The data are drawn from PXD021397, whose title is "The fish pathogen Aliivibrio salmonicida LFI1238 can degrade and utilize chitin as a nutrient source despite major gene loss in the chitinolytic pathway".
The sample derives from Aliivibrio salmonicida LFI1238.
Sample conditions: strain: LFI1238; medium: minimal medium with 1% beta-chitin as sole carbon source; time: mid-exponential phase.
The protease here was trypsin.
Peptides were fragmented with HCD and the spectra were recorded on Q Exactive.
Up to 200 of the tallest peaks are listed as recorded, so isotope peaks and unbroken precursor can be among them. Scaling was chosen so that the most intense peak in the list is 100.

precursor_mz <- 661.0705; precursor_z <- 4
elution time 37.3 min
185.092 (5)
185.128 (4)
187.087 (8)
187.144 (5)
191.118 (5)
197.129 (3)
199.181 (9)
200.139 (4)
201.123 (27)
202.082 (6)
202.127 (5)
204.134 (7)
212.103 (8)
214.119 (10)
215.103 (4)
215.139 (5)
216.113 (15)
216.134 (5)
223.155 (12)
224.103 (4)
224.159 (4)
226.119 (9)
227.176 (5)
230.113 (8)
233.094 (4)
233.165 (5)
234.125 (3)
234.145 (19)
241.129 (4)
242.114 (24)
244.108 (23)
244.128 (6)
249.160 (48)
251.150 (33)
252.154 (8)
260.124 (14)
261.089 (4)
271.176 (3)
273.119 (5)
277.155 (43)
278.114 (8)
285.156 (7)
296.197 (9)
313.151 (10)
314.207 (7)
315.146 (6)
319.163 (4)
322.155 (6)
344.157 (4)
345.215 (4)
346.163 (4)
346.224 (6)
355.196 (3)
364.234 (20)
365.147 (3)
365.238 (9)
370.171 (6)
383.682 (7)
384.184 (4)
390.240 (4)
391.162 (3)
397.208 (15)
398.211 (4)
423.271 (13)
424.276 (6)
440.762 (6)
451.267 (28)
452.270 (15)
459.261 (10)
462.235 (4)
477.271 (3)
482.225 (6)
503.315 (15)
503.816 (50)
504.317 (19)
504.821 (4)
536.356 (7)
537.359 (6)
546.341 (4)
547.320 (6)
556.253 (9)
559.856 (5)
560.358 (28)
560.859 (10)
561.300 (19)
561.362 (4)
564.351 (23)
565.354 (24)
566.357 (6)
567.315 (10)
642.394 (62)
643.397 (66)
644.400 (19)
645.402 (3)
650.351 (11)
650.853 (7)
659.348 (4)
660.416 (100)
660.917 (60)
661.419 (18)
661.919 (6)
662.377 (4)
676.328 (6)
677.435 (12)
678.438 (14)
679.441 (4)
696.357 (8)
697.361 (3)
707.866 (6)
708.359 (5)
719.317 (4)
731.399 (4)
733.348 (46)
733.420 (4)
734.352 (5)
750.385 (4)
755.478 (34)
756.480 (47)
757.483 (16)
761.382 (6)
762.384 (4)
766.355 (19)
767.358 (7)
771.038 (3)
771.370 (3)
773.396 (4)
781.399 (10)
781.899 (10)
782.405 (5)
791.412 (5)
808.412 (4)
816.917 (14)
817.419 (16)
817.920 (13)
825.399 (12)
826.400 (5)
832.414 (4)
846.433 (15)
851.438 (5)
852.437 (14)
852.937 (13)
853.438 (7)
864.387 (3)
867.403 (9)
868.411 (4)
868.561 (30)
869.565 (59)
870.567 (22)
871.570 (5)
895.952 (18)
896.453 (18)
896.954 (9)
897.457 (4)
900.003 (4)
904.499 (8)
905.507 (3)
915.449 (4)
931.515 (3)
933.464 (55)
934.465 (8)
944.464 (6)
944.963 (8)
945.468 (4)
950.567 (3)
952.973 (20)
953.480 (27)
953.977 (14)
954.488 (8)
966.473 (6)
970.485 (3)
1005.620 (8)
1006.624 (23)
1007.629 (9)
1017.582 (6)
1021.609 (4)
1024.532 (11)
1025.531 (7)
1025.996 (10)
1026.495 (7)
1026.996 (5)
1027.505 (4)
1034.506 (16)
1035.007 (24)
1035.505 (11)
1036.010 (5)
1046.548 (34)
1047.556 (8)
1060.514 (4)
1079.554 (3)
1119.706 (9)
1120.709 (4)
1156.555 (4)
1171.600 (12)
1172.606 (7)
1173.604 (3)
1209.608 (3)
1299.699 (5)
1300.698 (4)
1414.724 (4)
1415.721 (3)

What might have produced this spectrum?
  TGTAGWYNSAAFDKFAKEEGLYSK (very strong, 99%)

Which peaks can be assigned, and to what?
y2 234.145 | y3 397.208 | y5 567.315 | y6 696.357 | y7 825.399 | y9 1024.532 | y10 1171.600 | y11 1299.699 | y11^2 650.351 | y12 1414.724 | y12^2 707.866 | y13^2 781.399 | y14^2 816.917 | y15^2 852.437 | y16^2 895.952 | y17^2 952.973 | y18^2 1034.506 | y20^3 771.038 | b3 260.124 | y2-H2O 216.134 | y17-NH3^2 944.464 | y18-NH3^2 1025.996 | b3-H2O 242.114 | b4-H2O 313.151 | b5-H2O 370.171 | b6-H2O 556.253 | b7-H2O 719.317 | y3 iso1 398.211 | y11^2 iso1 650.853 | y6 iso1 697.361 | y20^3 iso1 771.370 | y13^2 iso1 781.899 | y13^2 iso2 782.405 | y14^2 iso1 817.419 | y14^2 iso2 817.920 | y7 iso1 826.400 | y15^2 iso1 852.937 | y15^2 iso2 853.438 | y16^2 iso1 896.453 | y16^2 iso2 896.954 | y16^2 iso3 897.457 | y17-NH3^2 iso1 944.963 | y17-NH3^2 iso2 945.468 | y17^2 iso1 953.480 | y17^2 iso2 953.977 | y9 iso1 1025.531 | y18-NH3^2 iso1 1026.495 | y18-NH3^2 iso2 1026.996 | y18-NH3^2 iso3 1027.505 | y18^2 iso1 1035.007 | y18^2 iso2 1035.505 | y18^2 iso3 1036.010 | y10 iso1 1172.606 | y10 iso2 1173.604 | y11 iso1 1300.698 | y12 iso1 1415.721
Another precursor seems to contribute: LYISLGDATVDR, charge 2, m/z 661.85; its peaks: b2 277.155 | b3 390.240 | b4 477.271 | y5 561.300 | y6 676.328 | y7 733.348 | y8 846.433 | y9 933.464 | y10 1046.548 | y11 1209.608